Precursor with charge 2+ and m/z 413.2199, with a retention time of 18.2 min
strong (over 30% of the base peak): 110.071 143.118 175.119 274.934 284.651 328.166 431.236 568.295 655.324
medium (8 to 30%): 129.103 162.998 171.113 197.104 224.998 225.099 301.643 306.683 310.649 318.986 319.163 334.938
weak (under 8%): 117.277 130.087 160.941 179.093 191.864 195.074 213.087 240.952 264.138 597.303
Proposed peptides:
#1 GLSHGAQR | fairly confident
Modified residues: none
Calculated mass: 824.4253 Da
Matched intensity: 71%
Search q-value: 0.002
Protein's organism: Homo sapiens
Neutral mass: 824.425 Da
Residues whose order the peaks leave open: G1-L2, G5-Q7
Fragment annotation: 175.119 y1 | 431.236 y4 | 568.295 y5 | 284.651 y5^2 | 655.324 y6 | 328.166 y6^2 | 171.113 b2 | 319.163 y6-18^2 | 143.118 a2 | 197.104 internal-SH-28 | 225.099 internal-SH | 110.071 immonium H

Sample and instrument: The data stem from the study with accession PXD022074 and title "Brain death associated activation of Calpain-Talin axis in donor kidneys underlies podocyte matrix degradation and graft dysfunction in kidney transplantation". The sample was sourced from Homo sapiens. Sample details: run type: fraction series; material: kidney cortex biopsy, pooled; fraction: gel slice 10. Peptides were produced with trypsin as the protease. The mass spectrometer used for acquisition was Q Exactive HF.